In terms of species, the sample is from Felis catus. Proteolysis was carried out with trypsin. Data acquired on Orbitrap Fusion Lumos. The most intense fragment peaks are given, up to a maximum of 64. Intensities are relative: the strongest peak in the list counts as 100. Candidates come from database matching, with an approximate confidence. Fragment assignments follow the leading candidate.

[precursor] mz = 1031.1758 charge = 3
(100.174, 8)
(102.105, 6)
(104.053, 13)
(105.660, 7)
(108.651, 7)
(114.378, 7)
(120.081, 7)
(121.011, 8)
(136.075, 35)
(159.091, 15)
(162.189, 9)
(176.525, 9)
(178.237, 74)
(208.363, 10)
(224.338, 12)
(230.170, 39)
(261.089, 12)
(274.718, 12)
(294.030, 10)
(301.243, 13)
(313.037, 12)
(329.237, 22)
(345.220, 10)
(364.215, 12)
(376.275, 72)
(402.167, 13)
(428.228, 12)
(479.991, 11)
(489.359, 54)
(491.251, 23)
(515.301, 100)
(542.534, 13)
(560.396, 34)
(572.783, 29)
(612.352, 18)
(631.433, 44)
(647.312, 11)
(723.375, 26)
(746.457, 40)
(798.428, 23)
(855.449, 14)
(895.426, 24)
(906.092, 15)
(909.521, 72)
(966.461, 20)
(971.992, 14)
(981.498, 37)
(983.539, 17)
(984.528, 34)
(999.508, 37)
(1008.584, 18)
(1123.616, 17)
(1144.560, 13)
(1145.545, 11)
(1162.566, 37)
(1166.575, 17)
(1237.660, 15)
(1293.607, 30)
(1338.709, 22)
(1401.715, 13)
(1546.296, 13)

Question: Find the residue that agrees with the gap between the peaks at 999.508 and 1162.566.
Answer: Subtraction gives 163.058, which matches the residue mass of tyrosine (Y) (163.063).

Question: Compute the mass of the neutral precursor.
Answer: Result 3090.506 Da; calc: (m/z − 1.00728) × 3.

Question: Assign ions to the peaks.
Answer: 515.301 -> b3, 376.275 -> y1, 909.521 -> y6, 489.359 -> y2, 631.433 -> y4, 746.457 -> y5, 230.170 -> intact tag, 981.498 -> b8-H2O, 999.508 -> b8, 1162.566 -> b9, 136.075 -> immonium Y, 560.396 -> y3, 1293.607 -> b10, 798.428 -> b5, 1338.709 -> y10, 329.237 -> b1, 612.352 -> b4, 1008.584 -> y7, 1123.616 -> y8, 1237.660 -> y9, 159.091 -> immonium W, 855.449 -> b6, 104.053 -> immonium M, 301.243 -> a1, 1144.560 -> b9-H2O, 261.089 -> internal ME

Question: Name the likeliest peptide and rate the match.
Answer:
1) [TMT6plex]-VADPWGGSYMMESLTNDVYDAALK[TMT6plex] - 0.99

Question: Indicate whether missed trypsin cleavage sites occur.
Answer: Zero missed sites.

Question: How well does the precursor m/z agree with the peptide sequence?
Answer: The calculated value is m/z 1031.1767, and the resulting error is -0.9 ppm.

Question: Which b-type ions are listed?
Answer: b1, b3, b4, b5, b6, b8, b9 and b10.